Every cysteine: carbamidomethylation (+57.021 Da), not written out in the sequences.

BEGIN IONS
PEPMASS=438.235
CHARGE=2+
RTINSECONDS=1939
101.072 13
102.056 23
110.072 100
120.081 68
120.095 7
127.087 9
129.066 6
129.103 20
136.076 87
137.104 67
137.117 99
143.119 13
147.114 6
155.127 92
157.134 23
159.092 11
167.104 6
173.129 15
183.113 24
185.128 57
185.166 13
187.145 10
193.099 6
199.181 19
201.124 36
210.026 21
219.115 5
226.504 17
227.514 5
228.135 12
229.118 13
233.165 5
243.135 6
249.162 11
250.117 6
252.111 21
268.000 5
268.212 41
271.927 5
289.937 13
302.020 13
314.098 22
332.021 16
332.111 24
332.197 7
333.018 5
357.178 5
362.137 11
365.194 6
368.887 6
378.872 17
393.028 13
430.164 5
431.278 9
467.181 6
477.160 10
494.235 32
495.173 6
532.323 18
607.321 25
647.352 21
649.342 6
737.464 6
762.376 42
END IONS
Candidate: LDDTYIK(+8) - almost certain
Elemental formula: C33[13C]6H62N6[15N]2O14 | Calculated mass: 874.4527 Da | Matched intensity: 38% | Bond coverage: 6 of 6 | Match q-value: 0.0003 | Protein: DnaJ homolog subfamily C member 7 (DNAJC7, Q99615) | Protein positions: 323-329
Ion assignments: 137.117: y(1)-H2O, 155.127: y(1), 136.076: Imm-Y, 762.376: y(6), 268.212: y(2), 201.124: a(2), 332.111: internal DDT, 314.098: internal DDT-H2O, 647.352: y(5), 532.323: y(4), 229.118: b(2), 431.278: y(3), 495.173: internal DDTY

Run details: SILAC-labeled Huh7.5 cells, biotin labeling, streptavidin pull-down of mixed light/heavy lysates, SDS-PAGE and in-gel trypsin digestion; nanoAcquity C18 60 min gradient, Q Exactive DDA top15 HCD. Recorded for this sample: organism: Homo sapiens; hepatitis C virus; strain: Huh7.5; material: cell lysate streptavidin pull-down; extract: biotinylated proteins, streptavidin enrichment, in-gel trypsin digest. The protease used was trypsin. Instrument and fragmentation method: Q Exactive, HCD.